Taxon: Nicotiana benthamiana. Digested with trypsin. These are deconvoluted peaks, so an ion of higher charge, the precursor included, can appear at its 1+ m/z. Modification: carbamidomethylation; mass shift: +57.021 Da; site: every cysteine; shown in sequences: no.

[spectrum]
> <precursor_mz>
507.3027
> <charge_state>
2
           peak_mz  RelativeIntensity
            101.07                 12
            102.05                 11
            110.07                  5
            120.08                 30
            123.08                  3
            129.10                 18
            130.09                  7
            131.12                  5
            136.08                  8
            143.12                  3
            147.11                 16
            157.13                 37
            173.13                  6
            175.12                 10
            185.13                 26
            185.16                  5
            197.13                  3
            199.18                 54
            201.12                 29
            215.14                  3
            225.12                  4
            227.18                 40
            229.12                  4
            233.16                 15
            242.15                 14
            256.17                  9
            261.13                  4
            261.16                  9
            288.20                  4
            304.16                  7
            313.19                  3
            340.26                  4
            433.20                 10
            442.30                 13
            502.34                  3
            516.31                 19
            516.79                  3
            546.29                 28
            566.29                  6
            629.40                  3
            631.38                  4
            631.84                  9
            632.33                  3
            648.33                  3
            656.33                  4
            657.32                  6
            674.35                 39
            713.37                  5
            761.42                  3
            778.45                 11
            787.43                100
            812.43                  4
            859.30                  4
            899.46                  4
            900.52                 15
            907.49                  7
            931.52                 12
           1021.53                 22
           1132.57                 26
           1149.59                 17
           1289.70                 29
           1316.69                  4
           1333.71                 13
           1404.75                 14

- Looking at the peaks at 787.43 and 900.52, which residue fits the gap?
  The difference is 113.09, which corresponds to leucine or isoleucine (L/I), residue mass 113.08.

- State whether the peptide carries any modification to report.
  No.

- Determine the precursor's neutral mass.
  The m/z less the proton mass (1.00728), all multiplied by 2, is 1012.591 Da.

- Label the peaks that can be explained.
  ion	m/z
imm Q	101.07
imm E	102.05
y1	175.12
a2	199.18
b2	227.18
y2	304.16
b3	340.26
y3	433.20
y4	546.29
y5-H2O	656.33
y5-NH3	657.32
y5	674.35
y6	787.43
y7	900.52

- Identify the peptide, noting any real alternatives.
  LLLQIEER
Probability: 0.99

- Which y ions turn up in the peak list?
  y1, y2, y3, y4, y5, y6 and y7.

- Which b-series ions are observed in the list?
  b2 and b3.